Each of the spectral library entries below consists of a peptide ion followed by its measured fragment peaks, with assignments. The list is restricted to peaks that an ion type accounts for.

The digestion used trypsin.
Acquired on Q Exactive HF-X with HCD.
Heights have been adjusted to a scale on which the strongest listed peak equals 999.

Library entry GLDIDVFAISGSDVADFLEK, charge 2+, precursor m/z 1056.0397
120.0831 102 immonium F
147.1150 101 y1
171.1150 118 b2
201.1250 108 internal-IS
215.1070 138 internal-DV
276.1598 101 y2
286.1440 473 b3
344.1476 118 internal-DID
371.2345 101 y3-H2O
399.2289 164 b4
433.2128 189 internal-DVFA
496.2439 158 b5-H2O
514.2596 214 b5
536.3112 240 y4
613.3236 220 b6
651.3423 169 y5
722.3858 165 y6
821.4499 111 y7
831.4301 260 b8
944.5197 104 b9
1023.4996 110 y9
1080.5282 393 y10
1167.5746 999 y11
1280.6622 413 y12
1351.6895 495 y13
1498.7479 488 y14
How sure: 90%

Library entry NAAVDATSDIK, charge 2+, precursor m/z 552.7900
129.1042 841 y1-H2O
130.0882 525 y1-NH3
147.1149 999 y1
158.0948 290 a2
186.0900 388 b2
257.1280 325 b3
260.2007 278 y2
749.3787 409 y7
848.4460 209 y8
919.4922 188 y9
How sure: 99%

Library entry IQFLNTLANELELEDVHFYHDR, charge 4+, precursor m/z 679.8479
101.0727 256 immonium Q
102.0566 361 immonium E
120.0825 724 immonium F
175.1214 504 y1
186.0900 222 internal-AN
215.1425 256 internal-TL
242.1528 621 b2
243.1376 276 internal-EL
244.0952 302 internal-NE
315.1335 220 internal-ANE
389.2234 411 b3
427.2131 299 y3
590.2740 399 y4
609.2734 361 y9^2
665.8224 756 y10^2
699.3921 377 b6-H2O
717.3999 551 b6
721.3374 551 y11-H2O^2
730.3430 999 y11^2
737.3456 499 y5
786.8838 848 y12^2
851.4066 224 y13^2
874.4064 513 y6
908.4344 381 y14^2
935.4326 254 y15-NH3^2
943.9500 528 y15^2
973.4802 280 y7
1088.5012 244 y8
1217.5485 218 y9
How sure: 99%